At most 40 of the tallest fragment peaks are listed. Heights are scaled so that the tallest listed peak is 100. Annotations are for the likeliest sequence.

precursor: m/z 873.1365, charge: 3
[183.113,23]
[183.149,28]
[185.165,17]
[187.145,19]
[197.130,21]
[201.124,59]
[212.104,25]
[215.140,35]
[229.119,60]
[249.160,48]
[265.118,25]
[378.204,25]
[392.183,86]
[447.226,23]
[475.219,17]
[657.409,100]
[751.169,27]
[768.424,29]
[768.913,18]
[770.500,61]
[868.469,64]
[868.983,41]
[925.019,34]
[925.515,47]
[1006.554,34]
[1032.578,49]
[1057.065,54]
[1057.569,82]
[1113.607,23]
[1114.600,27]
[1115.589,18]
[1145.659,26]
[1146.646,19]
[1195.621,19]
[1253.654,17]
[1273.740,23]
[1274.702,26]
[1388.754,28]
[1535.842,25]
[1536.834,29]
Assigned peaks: 657.409: y5, 770.500: y6 +I, 1032.578: y8 +FD, 1145.659: y9 +L, 1273.740: y10 +Q, 1388.754: y11 +D, 1535.842: y12 +F, 768.424: y12++, 868.469: y14++ +SI, 925.019: y15++ +L, 1006.554: y16++ +Y, 1057.065: y17++ +T, 1113.607: y18++ +I, 229.119: b2 +LD, 392.183: b3 +Y, 201.124: a2, 187.145: IT-CO internal, 197.130: IT-H2O internal, 215.140: IT internal, 265.118: TY internal, 378.204: YIT internal, 925.515: y15++ M+1, 1057.569: y17++ M+1, 1536.834: y12 M+1
Assignment: LDYITYLSIFDQLFDIPKERK - 0.99
Precursor error: +1.4 ppm
Share of listed intensity explained: 72%
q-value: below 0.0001
Order not shown by the fragments: L1-D2, S8-I9, F14-D15, P17-K21

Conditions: Sample: Mus musculus. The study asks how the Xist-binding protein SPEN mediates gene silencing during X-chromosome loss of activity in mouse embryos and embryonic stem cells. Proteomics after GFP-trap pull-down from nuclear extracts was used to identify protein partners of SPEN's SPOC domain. The sample: material: nuclear extract; extract: GFP-trap immunoprecipitate. Proteins were cut into peptides with trypsin. Spectra were recorded on Q Exactive HF-X using HCD fragmentation.